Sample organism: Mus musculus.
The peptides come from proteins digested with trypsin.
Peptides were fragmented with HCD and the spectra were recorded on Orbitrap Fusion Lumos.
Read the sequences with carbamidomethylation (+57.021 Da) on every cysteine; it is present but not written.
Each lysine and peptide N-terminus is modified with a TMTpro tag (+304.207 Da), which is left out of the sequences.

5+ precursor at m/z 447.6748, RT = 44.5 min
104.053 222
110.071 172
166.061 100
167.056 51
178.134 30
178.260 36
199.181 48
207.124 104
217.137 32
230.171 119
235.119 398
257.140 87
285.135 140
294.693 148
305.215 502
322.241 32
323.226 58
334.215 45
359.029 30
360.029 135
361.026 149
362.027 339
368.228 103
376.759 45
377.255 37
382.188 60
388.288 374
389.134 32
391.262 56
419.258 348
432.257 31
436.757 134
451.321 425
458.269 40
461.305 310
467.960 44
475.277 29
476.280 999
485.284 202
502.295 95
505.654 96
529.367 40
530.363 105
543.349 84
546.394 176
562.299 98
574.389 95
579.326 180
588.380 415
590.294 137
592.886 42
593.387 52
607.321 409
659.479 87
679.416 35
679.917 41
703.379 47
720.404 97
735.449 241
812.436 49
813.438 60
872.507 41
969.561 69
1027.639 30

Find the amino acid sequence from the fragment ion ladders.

For the precursor at m/z 447.6748 in charge state 5+, the neutral mass is 2233.338 Da.

Series: y; read from: C-terminus; start: water plus a proton (19.018):
y1 451.321: +432.303 = K(+304.21)
y2 588.380: +137.059 = H
y3 735.449: +147.069 = F
y4 872.507: +137.058 = H
y5 969.561: +97.054 = P
Step from the final y ion to the whole peptide (MH+): 1264.78 = a gap of unknown composition

b ladder from the N-terminus, baseline proton = 1.007:
b1 419.258: +418.251 = N with the terminal +304.21
b2 476.280: +57.022 = G
b3 607.321: +131.041 = M
b4 720.404: +113.083 = L/I

Between the cleavages of b 720.404 and y 969.561, by the precursor mass: 545.39 = possibly K(+304.21) + L/I (order not shown)

Combined: NGML[545.39 Da]PHFHK. These steps give only the mass of each gap. Mass does not tell L from I, so L stands for either.

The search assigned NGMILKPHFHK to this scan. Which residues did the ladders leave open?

545.39 Da is LK(+304.21), whose residues add up to 545.386.
The peptide's calculated mass is 2233.334 Da.

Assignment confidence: near certain, 99%
Annotation: 451.321 [y1], 588.380 [y2], 294.693 [y2^2+], 735.449 [y3], 368.228 [y3^2+], 872.507 [y4], 436.757 [y4^2+], 969.561 [y5], 485.284 [y5^2+], 467.960 [y6^3+], 505.654 [y7^3+], 543.349 [y8^3+], 419.258 [b1], 476.280 [b2], 607.321 [b3], 720.404 [b4], 458.269 [b2-H2O], 590.294 [b3-NH3], 703.379 [b4-NH3], 391.262 [a1], 579.326 [a3], 207.124 [internal PH-CO], 235.119 [internal PH], 257.140 [internal HF-CO], 285.135 [internal HF], 382.188 [internal PHF], 530.363 [internal KP], 546.394 [internal LK], 659.479 [internal ILK], 104.053 [immonium M], 110.071 [immonium H], 305.215 [tag ion]